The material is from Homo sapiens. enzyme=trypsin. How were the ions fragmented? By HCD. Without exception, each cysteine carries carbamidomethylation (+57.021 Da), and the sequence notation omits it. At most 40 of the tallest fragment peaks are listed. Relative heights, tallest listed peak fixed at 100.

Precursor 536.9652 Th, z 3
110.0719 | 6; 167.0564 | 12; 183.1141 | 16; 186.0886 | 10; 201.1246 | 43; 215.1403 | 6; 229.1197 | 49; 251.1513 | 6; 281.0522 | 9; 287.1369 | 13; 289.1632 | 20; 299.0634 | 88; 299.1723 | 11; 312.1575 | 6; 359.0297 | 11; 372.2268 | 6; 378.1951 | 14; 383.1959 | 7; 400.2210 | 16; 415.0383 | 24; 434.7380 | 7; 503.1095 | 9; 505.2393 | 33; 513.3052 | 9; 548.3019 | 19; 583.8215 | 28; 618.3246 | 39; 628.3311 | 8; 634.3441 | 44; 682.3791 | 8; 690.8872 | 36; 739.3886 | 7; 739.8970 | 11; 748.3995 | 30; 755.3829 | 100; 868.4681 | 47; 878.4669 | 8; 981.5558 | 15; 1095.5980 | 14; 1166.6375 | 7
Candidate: IN(deam)LTANLIHLSENR [near certain, 99%]
Modifications: deamidation on N2; Calculated monoisotopic mass: 1607.8631 Da; Intensity explained: 76%; Source protein: Toll-like receptor 5 (TLR5, O60602); Position in protein: 421-434; Species: Homo sapiens; Precursor neutral mass: 1607.874 Da; Residues whose order the peaks leave open: S11-E12, N13-R14
Peaks accounted for: 110.07 is imm H, 186.09 is internal AN, 201.12 is a2+, 215.14 is internal LT, 229.12 is b2+, 251.15 is internal IH, 287.14 is internal TAN, 289.16 is y2+, 299.17 is internal ANL, 378.20 is y6++, 400.22 is internal LTAN, 434.74 is y7++, 505.24 is y4+, 548.30 is y9++, 583.82 is y10++, 618.32 is y5+, 628.33 is b6+, 634.34 is y11++, 682.38 is y12-NH3++, 690.89 is y12++, 739.39 is y13-H2O++, 739.90 is y13-H2O++ 13C, 748.40 is y13++, 755.38 is y6+, 868.47 is y7+, 981.56 is y8+, 1095.60 is y9+, 1166.64 is y10+